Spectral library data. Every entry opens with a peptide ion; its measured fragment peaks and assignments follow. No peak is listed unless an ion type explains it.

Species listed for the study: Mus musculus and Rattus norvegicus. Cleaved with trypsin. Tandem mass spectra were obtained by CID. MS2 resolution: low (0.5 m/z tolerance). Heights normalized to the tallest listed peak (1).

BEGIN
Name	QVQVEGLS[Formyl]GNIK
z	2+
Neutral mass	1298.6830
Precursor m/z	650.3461
Peak m/z,Intensity,assignment
228.14,0.057,b2
338.20,0.121,b3-H2O
339.20,0.436,b3-NH3
431.36,0.076,y4
437.31,0.126,b4-H2O
438.27,0.290,b4-NH3
455.40,0.039,b4
527.91,0.176,y10-H2O++
536.93,0.050,y10++
546.36,0.328,y5
566.34,0.138,b5-H2O
584.30,0.057,b5
623.50,0.070,b6-H2O
659.40,0.089,y6
716.46,1.000,y7
717.48,0.035,y7 isotope
736.58,0.095,b7-H2O
754.52,0.049,b7
827.53,0.072,y8-H2O
845.50,0.830,y8
852.57,0.037,b8-NH3
908.55,0.037,b9-H2O
944.65,0.448,y9
1054.67,0.055,y10-H2O
1055.65,0.068,y10-NH3
1072.63,0.431,y10
1135.59,0.093,b11-H2O
END
Assignment confidence: 0.90

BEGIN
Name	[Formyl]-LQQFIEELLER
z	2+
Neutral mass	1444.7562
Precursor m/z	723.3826
Peak m/z,Intensity,assignment
270.13,0.127,b2
304.07,0.472,y2
380.28,0.164,b3-H2O
398.19,0.292,b3
417.28,0.936,y3
418.25,0.205,y3 isotope
517.22,0.125,a4
530.40,0.417,y4
531.35,0.184,y4 isotope
545.14,0.869,b4
658.16,0.647,b5
659.28,1.000,y5
660.45,0.469,y5 isotope
769.23,0.207,b6-H2O
771.33,0.198,y6-NH3
787.37,0.218,b6
788.40,0.814,y6
901.51,0.507,y7
916.49,0.145,b7
1029.60,0.321,b8
1048.62,0.142,y8
END
Assignment confidence: 0.90

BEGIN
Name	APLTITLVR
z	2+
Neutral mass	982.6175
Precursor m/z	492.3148
Peak m/z,Intensity,assignment
141.03,0.021,a2
169.04,0.107,b2
175.07,0.065,y1
254.19,0.019,a3
257.15,0.030,y2-NH3
264.11,0.031,b3-H2O
274.16,0.069,y2
282.16,0.096,b3
355.18,0.036,a4
365.19,0.135,b4-H2O
383.23,0.137,b4
387.24,0.140,y3
399.30,0.159,y7-H2O++
408.26,0.038,y7++
447.82,0.490,y8-H2O++
456.84,1.000,y8++
468.30,0.042,a5
488.30,0.056,y4
579.35,0.051,b6-H2O
597.36,0.032,b6
601.40,0.732,y5
602.37,0.048,y5 isotope
684.46,0.045,y6-H2O
692.46,0.019,b7-H2O
702.44,0.958,y6
703.55,0.084,y6 isotope
791.52,0.017,b8-H2O
797.52,0.086,y7-H2O
815.53,0.504,y7
816.47,0.055,y7 isotope
912.68,0.020,y8
END
Assignment confidence: 0.99

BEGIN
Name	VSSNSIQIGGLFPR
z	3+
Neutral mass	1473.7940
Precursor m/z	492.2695
Peak m/z,Intensity,assignment
272.00,0.198,y2
358.58,0.170,b7++
380.25,0.183,y7++
388.28,0.072,b4
415.18,0.239,b8++
419.18,0.715,y3
443.92,0.605,b9++
528.85,0.219,b11++
532.27,0.141,y4
570.27,0.131,b6-H2O
589.33,0.611,y5
602.42,0.160,b12++
644.89,0.133,y12++
646.41,1.000,y6
647.35,0.136,y6 isotope
698.36,0.078,b7-H2O
716.31,0.498,b7
759.42,0.291,y7
887.49,0.087,y8
943.45,0.198,b10
1056.53,0.063,b11
END
Assignment confidence: 0.99